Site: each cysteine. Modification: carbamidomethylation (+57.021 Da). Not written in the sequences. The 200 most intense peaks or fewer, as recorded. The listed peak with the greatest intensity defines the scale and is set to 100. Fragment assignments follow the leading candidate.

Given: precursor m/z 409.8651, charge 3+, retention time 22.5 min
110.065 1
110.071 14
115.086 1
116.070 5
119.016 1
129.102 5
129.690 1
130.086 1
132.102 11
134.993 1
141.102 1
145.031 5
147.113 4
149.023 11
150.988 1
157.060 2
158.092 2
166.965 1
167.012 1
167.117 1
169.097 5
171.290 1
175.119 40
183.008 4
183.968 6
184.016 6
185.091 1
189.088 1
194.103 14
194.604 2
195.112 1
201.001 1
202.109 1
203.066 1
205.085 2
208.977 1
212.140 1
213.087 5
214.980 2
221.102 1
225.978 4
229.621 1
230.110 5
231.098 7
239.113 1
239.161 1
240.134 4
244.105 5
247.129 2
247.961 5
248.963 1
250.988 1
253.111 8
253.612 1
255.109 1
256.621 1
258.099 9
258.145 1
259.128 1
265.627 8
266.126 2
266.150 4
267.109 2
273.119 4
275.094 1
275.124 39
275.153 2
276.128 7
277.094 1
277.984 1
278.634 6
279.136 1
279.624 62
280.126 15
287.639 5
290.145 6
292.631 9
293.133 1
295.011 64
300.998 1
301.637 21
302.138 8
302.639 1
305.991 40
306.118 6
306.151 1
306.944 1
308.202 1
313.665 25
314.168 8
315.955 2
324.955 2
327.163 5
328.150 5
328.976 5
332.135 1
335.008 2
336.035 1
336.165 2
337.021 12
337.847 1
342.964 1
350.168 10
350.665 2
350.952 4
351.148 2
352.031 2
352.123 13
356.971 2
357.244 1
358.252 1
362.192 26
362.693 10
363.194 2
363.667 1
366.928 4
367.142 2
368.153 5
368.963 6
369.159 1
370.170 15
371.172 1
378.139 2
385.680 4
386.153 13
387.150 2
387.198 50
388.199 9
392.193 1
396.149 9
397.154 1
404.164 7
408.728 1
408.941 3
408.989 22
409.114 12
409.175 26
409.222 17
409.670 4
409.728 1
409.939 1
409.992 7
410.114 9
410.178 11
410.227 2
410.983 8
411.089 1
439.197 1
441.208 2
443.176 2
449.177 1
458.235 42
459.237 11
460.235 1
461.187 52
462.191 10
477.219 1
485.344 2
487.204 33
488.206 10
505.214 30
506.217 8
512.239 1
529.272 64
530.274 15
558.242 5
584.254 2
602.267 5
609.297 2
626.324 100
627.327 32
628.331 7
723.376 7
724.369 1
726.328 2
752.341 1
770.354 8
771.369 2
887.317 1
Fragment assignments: 175.119 (y(1)); 290.145 (y(2)); 387.198 (y(3)); 194.103 (y(3)²⁺); 458.235 (y(4)); 229.621 (y(4)²⁺); 529.272 (y(5)); 626.324 (y(6)); 313.665 (y(6)²⁺); 723.376 (y(7)); 362.192 (y(7)²⁺); 275.124 (b(2)); 404.164 (b(3)); 505.214 (b(4)); 253.111 (b(4)²⁺); 602.267 (b(5)); 301.637 (b(5)²⁺); 770.354 (b(7)); 385.680 (b(7)²⁺); 158.092 (y(1)-NH3); 273.119 (y(2)-NH3); 370.170 (y(3)-NH3); 441.208 (y(4)-NH3); 609.297 (y(6)-NH3); 386.153 (b(3)-H2O); 487.204 (b(4)-H2O); 244.105 (b(4)-H2O²⁺); 584.254 (b(5)-H2O); 292.631 (b(5)-H2O²⁺); 752.341 (b(7)-H2O); 247.129 (a(2)); 477.219 (a(4)); 141.102 (internal PA-CO); 167.117 (internal PP-CO); 169.097 (internal PA); 185.091 (internal PD-CO); 195.112 (internal PP); 213.087 (internal PD); 231.098 (internal ET); 239.113 (internal HE-CO); 240.134 (internal PAA); 266.150 (internal PPA); 267.109 (internal HE); 328.150 (internal ETP); 368.153 (internal HET); 110.071 (imm H); 194.604 (y(3)²⁺ iso1); 253.612 (b(4)²⁺ iso1); 276.128 (b(2) iso1); 293.133 (b(5)-H2O²⁺ iso1); 302.138 (b(5)²⁺ iso1); 302.639 (b(5)²⁺ iso2); 314.168 (y(6)²⁺ iso1); 362.693 (y(7)²⁺ iso1); 363.194 (y(7)²⁺ iso2); 369.159 (internal HET iso1); 371.172 (y(3)-NH3 iso1); 388.199 (y(3) iso1); 459.237 (y(4) iso1); 488.206 (b(4)-H2O iso1); 506.217 (b(4) iso1); 530.274 (y(5) iso1); 627.327 (y(6) iso1); 628.331 (y(6) iso2)
Proposed peptide: HHETPPAAPDR
Assignment confidence: 0.99
Competing matches: -
Mods: none
Elemental formula: C52H78N18O17
Calculated mass: 1226.5792 Da
Mass error: -4.7 ppm
Cleavages seen: 9 of 10
Protein: Neural cell adhesion molecule L1-like protein (CHL1, O00533)
Location: 703-713
Species: Homo sapiens
Precursor neutral mass: 1226.573 Da
Residues whose order the peaks leave open: none

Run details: Sample from Homo sapiens. The fragments were produced by HCD.